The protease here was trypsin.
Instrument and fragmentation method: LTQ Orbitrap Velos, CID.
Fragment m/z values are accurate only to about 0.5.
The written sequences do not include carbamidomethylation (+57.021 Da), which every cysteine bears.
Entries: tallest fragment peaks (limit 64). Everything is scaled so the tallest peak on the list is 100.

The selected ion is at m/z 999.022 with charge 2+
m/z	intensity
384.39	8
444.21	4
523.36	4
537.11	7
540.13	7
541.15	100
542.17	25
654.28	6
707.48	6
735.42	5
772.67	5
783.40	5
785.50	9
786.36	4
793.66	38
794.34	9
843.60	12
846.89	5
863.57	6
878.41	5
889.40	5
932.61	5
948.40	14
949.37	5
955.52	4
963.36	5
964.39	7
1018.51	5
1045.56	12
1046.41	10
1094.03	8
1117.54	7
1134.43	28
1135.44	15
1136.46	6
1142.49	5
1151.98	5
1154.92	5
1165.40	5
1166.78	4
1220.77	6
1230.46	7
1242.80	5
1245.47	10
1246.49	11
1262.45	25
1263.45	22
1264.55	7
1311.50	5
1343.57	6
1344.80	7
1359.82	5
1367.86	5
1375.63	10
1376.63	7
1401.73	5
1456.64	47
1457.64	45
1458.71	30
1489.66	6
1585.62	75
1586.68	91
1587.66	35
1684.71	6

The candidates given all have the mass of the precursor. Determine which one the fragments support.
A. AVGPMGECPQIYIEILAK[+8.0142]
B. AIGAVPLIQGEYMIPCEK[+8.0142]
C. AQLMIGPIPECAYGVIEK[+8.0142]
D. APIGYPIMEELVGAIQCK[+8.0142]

B: AIGAVPLIQGEYMIPCEK[+8.0142].

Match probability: 99%
Fragment matches:
541.15 → y_4
1586.68 → y_13 iso1
1585.62 → y_13
1456.64 → b_14
1457.64 → b_14 iso1
793.66 → y_13 2+
1134.43 → y_9
542.17 → y_4 iso1
1262.45 → y_10
1263.45 → y_10 iso1
1135.44 → y_9 iso1
948.40 → y_7
1245.47 → y_10-NH3
1375.63 → y_11
1376.63 → y_11 iso1
863.57 → b_9
1343.57 → b_13
1684.71 → y_14
654.28 → y_5
707.48 → a_8
949.37 → y_7 iso1
963.36 → y_17 2+
878.41 → y_15 2+
735.42 → b_8
444.21 → y_3